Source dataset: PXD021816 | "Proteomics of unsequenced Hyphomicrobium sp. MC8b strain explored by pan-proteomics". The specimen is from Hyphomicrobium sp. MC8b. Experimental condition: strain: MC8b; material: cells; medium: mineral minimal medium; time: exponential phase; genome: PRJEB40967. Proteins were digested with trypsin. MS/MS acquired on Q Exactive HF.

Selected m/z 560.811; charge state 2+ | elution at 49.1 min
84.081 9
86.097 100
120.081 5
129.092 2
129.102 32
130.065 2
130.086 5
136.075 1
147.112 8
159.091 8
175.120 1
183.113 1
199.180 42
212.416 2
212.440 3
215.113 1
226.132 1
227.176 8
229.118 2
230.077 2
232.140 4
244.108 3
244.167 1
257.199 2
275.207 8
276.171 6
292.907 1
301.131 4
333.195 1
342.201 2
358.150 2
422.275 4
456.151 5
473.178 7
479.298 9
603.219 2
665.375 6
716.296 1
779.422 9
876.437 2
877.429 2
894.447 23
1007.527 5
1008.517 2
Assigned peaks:
147.112 y1 +K
275.207 y2 +K
422.275 y3 +F
479.298 y4 +G
665.375 y5 +W
333.195 y5++
779.422 y6 +N
894.447 y7 +D
1007.527 y8 +L
227.176 b2 +LL
342.201 b3 +D
129.102 y1-H2O
130.086 y1-NH3
257.199 y2-H2O
876.437 y7-H2O
877.429 y7-NH3
199.180 a2
229.118 internal LD
230.077 internal DN
244.108 internal WG
276.171 internal FK
301.131 internal NW
358.150 internal NWG
473.178 internal DNWG
84.081 immonium K-NH3
86.097 immonium L/I
120.081 immonium F
159.091 immonium W
Possible peptides:
#1 LLDNWGFKK - 0.99
PTMs: none
Matched intensity: 91%
Backbone bonds with an ion: 8 of 8
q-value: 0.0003
Precursor neutral mass: 1119.607 Da
Order not fixed by the main ion series: none